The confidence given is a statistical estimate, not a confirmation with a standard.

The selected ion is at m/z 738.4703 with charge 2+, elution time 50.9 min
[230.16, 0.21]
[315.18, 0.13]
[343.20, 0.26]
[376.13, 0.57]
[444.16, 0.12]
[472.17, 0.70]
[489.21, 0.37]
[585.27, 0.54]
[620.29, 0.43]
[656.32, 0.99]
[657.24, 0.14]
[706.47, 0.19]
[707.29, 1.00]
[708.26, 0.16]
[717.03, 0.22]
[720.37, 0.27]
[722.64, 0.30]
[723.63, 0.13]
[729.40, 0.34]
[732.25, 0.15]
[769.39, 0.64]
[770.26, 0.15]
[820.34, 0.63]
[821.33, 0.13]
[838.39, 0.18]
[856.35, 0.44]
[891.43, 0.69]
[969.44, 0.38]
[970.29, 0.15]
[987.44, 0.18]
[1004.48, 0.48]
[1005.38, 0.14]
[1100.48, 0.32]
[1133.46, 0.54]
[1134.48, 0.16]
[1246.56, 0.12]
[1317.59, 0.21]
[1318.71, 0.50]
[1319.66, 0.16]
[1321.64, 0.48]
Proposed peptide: [TMT6plex]-LELALSMIK[TMT6plex]
Reliability: 0.99
Competing matches: -
Modified residues: a TMT 6/10/11-plex tag on the N-terminus and a TMT 6/10/11-plex tag on K9; Monoisotopic mass: 1474.9199 Da; Mass error: +4.2 ppm; Intensity explained: 79%; Bonds covered: 8 of 8; Measured neutral mass: 1474.926 Da
Fragment annotation:
- 376.13: y1 +K[TMT6plex]
- 489.21: y2 +I
- 620.29: y3 +M
- 707.29: y4 +S
- 820.34: y5 +L
- 891.43: y6 +A
- 1004.48: y7 +L
- 1133.46: y8 +E
- 343.20: b1 +[TMT6plex]-L
- 472.17: b2 +E
- 585.27: b3 +L
- 656.32: b4 +A
- 769.39: b5 +L
- 856.35: b6 +S
- 987.44: b7 +M
- 1100.48: b8 +I
- 838.39: b6-H2O
- 969.44: b7-H2O
- 315.18: a1
- 444.16: a2
- 729.40: p-H2O++
- 657.24: b4 13C
- 708.26: y4 13C
- 770.26: b5 13C
- 821.33: y5 13C
- 970.29: b7-H2O 13C
- 1005.38: y7 13C
- 1134.48: y8 13C

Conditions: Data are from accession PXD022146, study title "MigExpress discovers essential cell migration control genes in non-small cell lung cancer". The biological material was derived from Homo sapiens. Recorded for this sample: material: cultured cells (cell lysate); medium: RPMI with 10% FBS. The enzyme used for digestion was trypsin. Recorded with CID fragmentation (instrument: Orbitrap Fusion Lumos). Fragments were measured at unit resolution, so match them within 0.5 m/z.